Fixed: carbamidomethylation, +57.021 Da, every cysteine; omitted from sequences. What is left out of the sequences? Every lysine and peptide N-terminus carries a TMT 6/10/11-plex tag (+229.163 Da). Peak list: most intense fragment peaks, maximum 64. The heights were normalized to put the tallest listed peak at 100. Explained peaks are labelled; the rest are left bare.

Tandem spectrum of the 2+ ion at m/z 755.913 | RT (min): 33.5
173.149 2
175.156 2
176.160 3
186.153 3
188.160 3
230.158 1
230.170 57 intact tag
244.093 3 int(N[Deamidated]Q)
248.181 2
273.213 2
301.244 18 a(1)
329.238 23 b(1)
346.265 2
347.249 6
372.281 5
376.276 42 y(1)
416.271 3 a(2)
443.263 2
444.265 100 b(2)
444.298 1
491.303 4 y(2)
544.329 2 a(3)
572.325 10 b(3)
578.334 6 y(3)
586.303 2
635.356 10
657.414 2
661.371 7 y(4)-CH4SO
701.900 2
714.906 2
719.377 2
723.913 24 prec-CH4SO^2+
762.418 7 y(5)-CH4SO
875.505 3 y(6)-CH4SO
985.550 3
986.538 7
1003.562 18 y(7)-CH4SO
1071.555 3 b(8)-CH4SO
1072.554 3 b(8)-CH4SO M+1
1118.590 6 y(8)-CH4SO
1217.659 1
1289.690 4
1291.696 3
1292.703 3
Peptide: VN[Deamidated]QITM[Oxidation]SDK (98%)
Elemental formula: C58[13C]8H113N13[15N]2O22S | Theoretical neutral mass: 1509.8114 Da | Matched intensity: 82% | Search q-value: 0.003 | From protein: Nebulin (Neb, A0A571BF58) | Position in protein: 1769-1777 | Precursor neutral mass: 1509.811 Da | Order taken from the database: I4-M6

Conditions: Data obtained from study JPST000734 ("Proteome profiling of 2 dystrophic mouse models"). Organism of origin: Mus musculus. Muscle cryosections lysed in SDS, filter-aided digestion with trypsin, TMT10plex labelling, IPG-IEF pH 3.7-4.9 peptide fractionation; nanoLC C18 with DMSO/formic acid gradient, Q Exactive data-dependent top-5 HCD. The sample: strain: C57BL/6 background; material: tibialis anterior muscle; health: mixed: healthy and Duchenne muscular dystrophy models; time: 16 weeks of age; multiplexed genotypes: wild type, mdx, mdx52 (3 mice each); fraction: IEF fraction 16. The peptides result from digestion with trypsin. How were the spectra acquired? On Q Exactive, using HCD.